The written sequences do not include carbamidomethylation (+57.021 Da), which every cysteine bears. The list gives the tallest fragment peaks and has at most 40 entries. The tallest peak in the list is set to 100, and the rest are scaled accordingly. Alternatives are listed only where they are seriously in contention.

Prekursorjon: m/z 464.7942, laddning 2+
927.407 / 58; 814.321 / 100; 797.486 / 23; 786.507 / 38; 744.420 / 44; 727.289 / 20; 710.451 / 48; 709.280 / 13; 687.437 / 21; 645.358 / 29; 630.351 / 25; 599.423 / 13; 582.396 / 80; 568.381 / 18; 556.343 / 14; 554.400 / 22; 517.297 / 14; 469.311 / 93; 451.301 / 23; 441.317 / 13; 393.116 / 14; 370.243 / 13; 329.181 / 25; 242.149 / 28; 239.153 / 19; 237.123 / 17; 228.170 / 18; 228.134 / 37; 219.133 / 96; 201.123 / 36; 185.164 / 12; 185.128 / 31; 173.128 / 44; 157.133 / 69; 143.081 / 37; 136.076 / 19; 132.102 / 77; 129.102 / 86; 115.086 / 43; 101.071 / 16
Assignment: AAVKVIQSL
Probability: 99%
Formula: C42H77N11O12
Theoretical neutral mass: 927.5753 Da
Precursor mass error: -1.6 ppm
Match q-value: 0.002
Residues whose order the peaks leave open: none
What each peak is: 132.102 (y1+), 219.133 (y2+), 687.437 (y6+), 786.507 (y7+), 143.081 (b2+), 242.149 (b3+), 370.243 (b4+), 469.311 (b5+), 582.396 (b6+), 710.451 (b7+), 797.486 (b8+), 201.123 (y2-H2O+), 329.181 (y3-H2O+), 451.301 (b5-H2O+), 115.086 (a2+), 441.317 (a5+), 554.400 (a6+), 228.170 (int. VK), 101.071 (imm(Q))

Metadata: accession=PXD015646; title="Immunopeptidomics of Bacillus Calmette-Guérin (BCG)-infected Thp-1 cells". Sample conditions: organism: Homo sapiens infected with Mycobacterium bovis BCG; strain: THP-1; material: macrophage-like cells (PMA-differentiated); treatment: infection with BCG-GFP; extract: HLA class I-bound peptides (W6/32 immunoprecipitation); fraction: pooled odd HPLC fractions. Enzyme field: none; sample not digested. Acquired on Orbitrap Fusion Lumos.